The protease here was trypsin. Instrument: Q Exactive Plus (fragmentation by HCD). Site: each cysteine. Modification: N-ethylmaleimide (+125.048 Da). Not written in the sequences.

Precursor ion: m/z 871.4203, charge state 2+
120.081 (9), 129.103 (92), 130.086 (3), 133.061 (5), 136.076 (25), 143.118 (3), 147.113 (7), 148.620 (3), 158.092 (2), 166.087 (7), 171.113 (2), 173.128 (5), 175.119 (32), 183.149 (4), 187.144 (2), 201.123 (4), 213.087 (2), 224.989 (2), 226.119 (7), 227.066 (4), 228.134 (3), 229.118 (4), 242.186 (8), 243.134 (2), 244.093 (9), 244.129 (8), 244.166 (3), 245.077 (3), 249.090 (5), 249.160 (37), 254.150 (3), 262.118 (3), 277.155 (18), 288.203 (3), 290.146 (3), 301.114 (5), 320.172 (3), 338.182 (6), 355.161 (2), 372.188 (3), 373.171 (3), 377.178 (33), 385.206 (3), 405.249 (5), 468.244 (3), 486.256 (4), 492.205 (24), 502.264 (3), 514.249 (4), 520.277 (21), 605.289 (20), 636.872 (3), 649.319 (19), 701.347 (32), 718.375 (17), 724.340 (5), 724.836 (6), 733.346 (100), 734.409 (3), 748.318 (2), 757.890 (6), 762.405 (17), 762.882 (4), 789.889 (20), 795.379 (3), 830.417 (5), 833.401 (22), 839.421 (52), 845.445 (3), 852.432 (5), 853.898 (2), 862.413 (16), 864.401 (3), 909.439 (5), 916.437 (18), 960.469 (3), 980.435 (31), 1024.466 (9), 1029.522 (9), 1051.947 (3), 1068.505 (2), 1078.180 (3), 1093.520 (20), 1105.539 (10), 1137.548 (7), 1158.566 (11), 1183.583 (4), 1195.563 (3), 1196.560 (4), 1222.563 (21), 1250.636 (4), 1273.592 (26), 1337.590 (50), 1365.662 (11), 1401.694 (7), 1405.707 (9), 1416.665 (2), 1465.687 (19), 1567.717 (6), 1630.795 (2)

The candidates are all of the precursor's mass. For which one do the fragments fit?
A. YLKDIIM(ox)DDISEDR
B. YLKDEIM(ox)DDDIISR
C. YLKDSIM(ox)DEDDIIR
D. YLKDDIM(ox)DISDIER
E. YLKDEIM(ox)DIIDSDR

E
The b and y ion matches total 11 for A, 18 for B, 11 for C, 10 for D and 25 for E.

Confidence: almost certain, 99%
Interpreted peaks: 733.346: y12++ | 839.421: prec-CH4SO++ | 1337.590: y11 | 249.160: a2 | 377.178: y3 | 701.347: y6-NH3 | 175.119: y1 | 980.435: y8 | 1273.592: y11-CH4SO | 136.076: imm Y | 492.205: y4 | 833.401: y7 | 520.277: b4 | 1222.563: y10 | 1093.520: y9 | 789.889: y13++ | 605.289: y5 | 649.319: b5 | 1465.687: y12 | 277.155: b2 | 916.437: y8-CH4SO | 718.375: y6 | 762.405: b6 | 862.413: prec-H2O++ | 1365.662: b11 | 1158.566: y10-CH4SO | 1029.522: y9-CH4SO | 1024.466: b8 | 244.129: internal-KD | 242.186: internal-LK | 1137.548: b9 | 1401.694: y12-CH4SO | 757.890: y13-CH4SO++ | 724.836: y12-NH3++ | 1567.717: b13 | 909.439: b7 | 405.249: b3 | 724.340: y12-H2O++ | 486.256: internal-LKDE | 1250.636: b10 | 201.123: internal-DI-CO | 227.066: internal-DE-H2O | 229.118: internal-DI | 373.171: internal-KDE | 245.077: internal-DE | 845.445: b7-CH4SO | 960.469: b8-CH4SO | 290.146: y2 | 502.264: b4-H2O | 734.409: a6 | 355.161: internal-KDE-H2O | 243.134: internal-EI | 158.092: y1-NH3